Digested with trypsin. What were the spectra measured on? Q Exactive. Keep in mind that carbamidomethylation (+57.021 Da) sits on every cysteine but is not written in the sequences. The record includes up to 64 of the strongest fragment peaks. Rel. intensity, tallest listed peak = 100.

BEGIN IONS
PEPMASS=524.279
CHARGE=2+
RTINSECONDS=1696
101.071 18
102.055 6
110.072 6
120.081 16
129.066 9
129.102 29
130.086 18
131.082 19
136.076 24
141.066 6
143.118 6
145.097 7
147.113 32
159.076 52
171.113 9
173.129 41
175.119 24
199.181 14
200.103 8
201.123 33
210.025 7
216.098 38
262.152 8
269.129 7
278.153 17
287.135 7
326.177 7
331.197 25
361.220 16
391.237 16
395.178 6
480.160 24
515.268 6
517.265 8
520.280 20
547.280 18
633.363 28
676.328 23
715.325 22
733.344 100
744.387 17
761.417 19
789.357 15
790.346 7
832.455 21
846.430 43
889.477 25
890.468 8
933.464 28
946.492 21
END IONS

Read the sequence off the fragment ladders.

The precursor appears at m/z 524.279 with charge 2+; its neutral mass is 1046.543 Da.

Series: y; read from: C-terminus; start: water plus a proton (19.018):
y1 147.113: +128.095 = K
y2 278.153: +131.040 = M
y3 391.237: +113.084 = L/I
y4 520.280: +129.043 = E
y5 633.363: +113.083 = L/I
y6 761.417: +128.054 = Q
y7 832.455: +71.038 = A
y8 889.477: +57.022 = G
From the final y ion to the whole peptide (MH+): 158.07 = tentatively A + S, or G + T, order unknown

b ladder, starting at 1.007 for a proton, read from the N-terminus:
b2 159.076: +158.069 = tentatively A + S, or G + T, order unknown
b3 216.098: +57.022 = G
b4 287.135: +71.037 = A

That gives <gap 158.069>GAQLELMK; these steps do not settle the rest. Leu and Ile weigh the same, so both are written L.

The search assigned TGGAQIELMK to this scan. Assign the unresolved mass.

The gap of 158.069 is TG, calculated 158.069.
The whole peptide comes to 1046.543 Da, against 1046.543 measured.

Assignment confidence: 99%
Assigned peaks: 159.076 is b2, 216.098 is b3, 147.113 is y1, 129.102 is y1-H2O, 633.363 is y5, 889.477 is y8, 832.455 is y7, 520.280 is y4, 131.082 is a2, 761.417 is y6, 101.071 is immonium Q, 130.086 is y1-NH3, 278.153 is y2, 391.237 is y3, 287.135 is b4, 102.055 is immonium E, 515.268 is prec-H2O^2, 141.066 is b2-H2O
Another precursor seems to contribute: LSLGEADVSR, 2+, precursor 523.78. Ions: 175.119 is y1, 201.123 is b2, 262.152 is y2, 361.220 is y3, 547.280 is y5, 676.328 is y6, 733.344 is y7, 846.430 is y8, 933.464 is y9